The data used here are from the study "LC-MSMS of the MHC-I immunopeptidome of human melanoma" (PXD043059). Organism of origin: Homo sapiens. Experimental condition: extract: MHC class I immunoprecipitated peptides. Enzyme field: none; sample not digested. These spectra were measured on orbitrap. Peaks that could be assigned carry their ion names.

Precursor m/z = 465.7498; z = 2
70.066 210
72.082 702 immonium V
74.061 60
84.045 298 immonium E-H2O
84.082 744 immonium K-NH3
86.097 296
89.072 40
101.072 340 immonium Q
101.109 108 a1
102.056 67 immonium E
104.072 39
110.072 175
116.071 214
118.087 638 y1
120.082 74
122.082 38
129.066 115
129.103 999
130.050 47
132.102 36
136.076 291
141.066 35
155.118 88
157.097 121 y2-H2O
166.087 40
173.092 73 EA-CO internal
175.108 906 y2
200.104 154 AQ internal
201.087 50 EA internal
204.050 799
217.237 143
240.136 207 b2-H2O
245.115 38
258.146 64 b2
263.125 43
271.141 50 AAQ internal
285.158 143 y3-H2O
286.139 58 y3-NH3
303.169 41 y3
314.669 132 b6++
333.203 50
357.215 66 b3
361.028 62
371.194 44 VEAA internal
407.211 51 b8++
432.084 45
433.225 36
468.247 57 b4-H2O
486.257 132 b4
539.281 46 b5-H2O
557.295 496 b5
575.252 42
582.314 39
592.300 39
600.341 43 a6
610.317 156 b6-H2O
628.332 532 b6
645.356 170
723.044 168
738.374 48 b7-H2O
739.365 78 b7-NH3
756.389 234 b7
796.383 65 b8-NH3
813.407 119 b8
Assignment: KEVEAAQGV - almost certain, 99%
Modified residues: none
Chemical formula: C39H67N11O15
Monoisotopic mass: 929.4818 Da
Backbone bonds with an ion: 7 of 8
Organism: Homo sapiens